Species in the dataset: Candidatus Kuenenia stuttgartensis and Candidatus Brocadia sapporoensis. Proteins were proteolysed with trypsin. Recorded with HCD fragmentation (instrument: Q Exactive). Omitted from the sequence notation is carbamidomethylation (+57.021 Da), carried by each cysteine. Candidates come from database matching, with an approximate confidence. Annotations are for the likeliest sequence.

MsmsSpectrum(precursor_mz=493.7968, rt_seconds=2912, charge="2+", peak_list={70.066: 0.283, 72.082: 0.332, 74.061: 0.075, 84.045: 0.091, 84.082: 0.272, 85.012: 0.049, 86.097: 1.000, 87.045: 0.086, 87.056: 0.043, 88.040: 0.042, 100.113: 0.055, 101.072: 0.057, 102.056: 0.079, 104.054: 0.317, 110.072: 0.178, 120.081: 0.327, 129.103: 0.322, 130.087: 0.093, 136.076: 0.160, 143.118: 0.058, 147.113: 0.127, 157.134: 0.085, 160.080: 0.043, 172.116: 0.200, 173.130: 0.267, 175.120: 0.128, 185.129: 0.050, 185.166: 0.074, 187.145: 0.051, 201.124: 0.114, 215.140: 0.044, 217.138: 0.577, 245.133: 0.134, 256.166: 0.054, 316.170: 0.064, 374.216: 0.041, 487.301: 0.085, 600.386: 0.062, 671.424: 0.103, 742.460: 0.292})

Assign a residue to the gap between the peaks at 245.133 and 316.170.
With a residue mass of 71.037, alanine (A) matches the gap of 71.037.

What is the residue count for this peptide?
Peptide length = 9 residues.

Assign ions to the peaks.
Imm-Q-NH3 84.045, Imm-L/I 86.097, Imm-Q 101.072, Imm-M 104.054, int IA-CO 157.134, y1 175.120, int IA 185.129, a2 217.138, b2 245.133, int IAA 256.166, b3 316.170, y3 374.216, y4 487.301, y5 600.386, y6 671.424, y7 742.460

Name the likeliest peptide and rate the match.
MIAAIIQAR
Confidence in the match: 99%
Close rivals: -

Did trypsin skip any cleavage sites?
There are none.

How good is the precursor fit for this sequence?
The error is +4.8 ppm, given a calculated m/z of 493.7944.

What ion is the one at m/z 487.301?
The peak at m/z 487.301 comes from y4, that is, the last 4 residues (IQAR), charge 1+.